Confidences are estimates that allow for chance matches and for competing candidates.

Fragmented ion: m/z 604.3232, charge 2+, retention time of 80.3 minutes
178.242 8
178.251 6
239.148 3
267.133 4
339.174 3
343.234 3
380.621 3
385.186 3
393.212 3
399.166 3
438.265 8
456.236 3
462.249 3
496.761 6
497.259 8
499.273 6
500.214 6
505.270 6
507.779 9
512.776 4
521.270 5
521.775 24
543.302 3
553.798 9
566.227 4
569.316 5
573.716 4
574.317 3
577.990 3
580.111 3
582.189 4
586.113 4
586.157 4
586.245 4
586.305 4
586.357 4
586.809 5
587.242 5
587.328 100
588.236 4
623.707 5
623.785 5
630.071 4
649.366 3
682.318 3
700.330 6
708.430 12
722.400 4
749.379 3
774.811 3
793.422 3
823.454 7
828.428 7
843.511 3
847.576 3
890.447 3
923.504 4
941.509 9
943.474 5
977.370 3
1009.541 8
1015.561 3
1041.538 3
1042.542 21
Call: TPWDSIKLTF [almost certain, 99%]
Mods: none | Elemental formula: C58H86N12O16 | Theoretical neutral mass: 1206.6285 Da | Intensity explained: 36% | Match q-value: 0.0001 | Organism: Homo sapiens | Observed mass: 1206.632 Da | Residues the ladder does not order: none
Labelled peaks: 267.133 (y2), 343.234 (KLT internal), 385.186 (b3), 399.166 (PWD internal), 462.249 (b8-H2O^2), 496.761 (y8-NH3^2), 500.214 (b4), 505.270 (y8^2), 512.776 (b9-H2O^2), 521.775 (b9^2), 553.798 (y9^2), 587.242 (b5), 682.318 (b6-H2O), 700.330 (b6), 708.430 (y6), 823.454 (y7), 828.428 (b7), 923.504 (b8-H2O), 941.509 (b8), 1009.541 (y8), 1042.542 (b9)

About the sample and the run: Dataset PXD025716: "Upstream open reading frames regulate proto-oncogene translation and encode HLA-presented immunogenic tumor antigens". The sample material stems from Homo sapiens. No protease digestion was performed before the peptides were measured. Fragmentation = CID.